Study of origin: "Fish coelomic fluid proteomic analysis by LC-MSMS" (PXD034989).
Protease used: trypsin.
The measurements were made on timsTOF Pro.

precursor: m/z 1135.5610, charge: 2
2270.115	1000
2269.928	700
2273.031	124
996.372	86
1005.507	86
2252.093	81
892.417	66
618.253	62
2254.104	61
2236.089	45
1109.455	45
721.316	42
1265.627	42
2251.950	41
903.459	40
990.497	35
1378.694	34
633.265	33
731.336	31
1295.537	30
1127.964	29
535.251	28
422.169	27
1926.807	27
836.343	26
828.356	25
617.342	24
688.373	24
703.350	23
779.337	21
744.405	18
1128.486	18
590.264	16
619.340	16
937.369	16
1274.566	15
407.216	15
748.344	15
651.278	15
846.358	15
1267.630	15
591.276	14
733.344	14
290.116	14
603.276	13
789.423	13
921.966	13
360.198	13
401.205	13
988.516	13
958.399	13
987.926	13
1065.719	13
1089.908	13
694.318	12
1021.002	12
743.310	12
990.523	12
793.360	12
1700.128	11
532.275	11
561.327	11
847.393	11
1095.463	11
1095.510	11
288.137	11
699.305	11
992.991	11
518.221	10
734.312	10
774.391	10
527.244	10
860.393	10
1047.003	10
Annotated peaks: 617.342 = y6, 688.373 = y7 +A, 789.423 = y8 +T, 903.459 = y9 +N, 990.497 = y10 +S, 1265.627 = y12 +FQ, 1378.694 = y13 +I, 288.137 = b3 +MGV, 651.278 = b6 +FTD, 779.337 = b8 +AG, 892.417 = b9 +L, 1005.507 = b10 +I, 633.265 = b6-18, 2270.115 = precursor
Sequence: MGVFTDAGLIFQSNTAGGTNIR
Estimated probability: 0.90
Not ruled out: none found
Mods: none | Formula: C98H156N28O32S | Monoisotopic mass: 2269.1161 Da | Error: -3.8 ppm | Intensity explained: 41% | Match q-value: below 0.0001 | From protein: Complement C3-like (LOC113097363, A0A6P6PBH0) | Measured neutral mass: 2269.107 Da | Order not fixed by the main ion series: M1-V3, F4-D6, A7-G8, F11-Q12, G17-R22
Probably mixed in: SQEC[Carbamidomethyl]LLDEWIC[Carbamidomethyl]DGEIDC[Carbamidomethyl]K (2+), giving 422.169 = y3, 535.251 = y4, 618.253 = b5, 721.316 = y6, 731.336 = b6, 836.343 = y7, 996.372 = y8, 1109.455 = y9, 1274.566 = b10, 1295.537 = y10